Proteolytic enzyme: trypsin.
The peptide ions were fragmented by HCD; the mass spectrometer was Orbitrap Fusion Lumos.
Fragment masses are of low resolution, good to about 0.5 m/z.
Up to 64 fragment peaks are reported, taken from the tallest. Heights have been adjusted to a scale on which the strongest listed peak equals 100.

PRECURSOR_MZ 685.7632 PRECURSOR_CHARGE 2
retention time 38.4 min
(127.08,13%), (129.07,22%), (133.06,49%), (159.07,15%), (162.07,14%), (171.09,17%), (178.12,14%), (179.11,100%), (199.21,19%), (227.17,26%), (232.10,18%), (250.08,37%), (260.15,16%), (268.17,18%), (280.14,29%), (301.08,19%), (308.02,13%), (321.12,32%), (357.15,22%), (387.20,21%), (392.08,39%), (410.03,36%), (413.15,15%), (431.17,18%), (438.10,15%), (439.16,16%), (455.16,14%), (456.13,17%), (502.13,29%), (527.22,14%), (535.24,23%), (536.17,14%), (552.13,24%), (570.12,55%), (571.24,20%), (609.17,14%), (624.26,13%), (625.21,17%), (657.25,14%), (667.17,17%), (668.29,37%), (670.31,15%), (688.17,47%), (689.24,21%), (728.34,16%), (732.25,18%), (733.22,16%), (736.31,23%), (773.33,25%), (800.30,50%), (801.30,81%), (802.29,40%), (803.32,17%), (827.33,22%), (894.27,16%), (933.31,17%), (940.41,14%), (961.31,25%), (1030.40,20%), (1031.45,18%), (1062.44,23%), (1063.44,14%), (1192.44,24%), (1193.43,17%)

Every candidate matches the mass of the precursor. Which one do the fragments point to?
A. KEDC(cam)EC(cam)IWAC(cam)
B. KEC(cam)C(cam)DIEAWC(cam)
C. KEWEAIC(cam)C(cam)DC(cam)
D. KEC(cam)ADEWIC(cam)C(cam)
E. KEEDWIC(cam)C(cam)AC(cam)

E

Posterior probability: 99%
Labelled peaks:
179.11 → y1
801.30 → b6
570.12 → y4
688.17 → b5
802.29 → b6 isotope
392.08 → y3-H2O
250.08 → y2
410.03 → y3
502.13 → b4
961.31 → b7
773.33 → a6
1192.44 → b9
552.13 → y4-H2O or b8-H2O 2+
387.20 → b3
689.24 → b5 isotope
571.24 → y4 isotope
232.10 → y2-H2O
1193.43 → b9 isotope
933.31 → a7
670.31 → b5-H2O
159.07 → imm(W)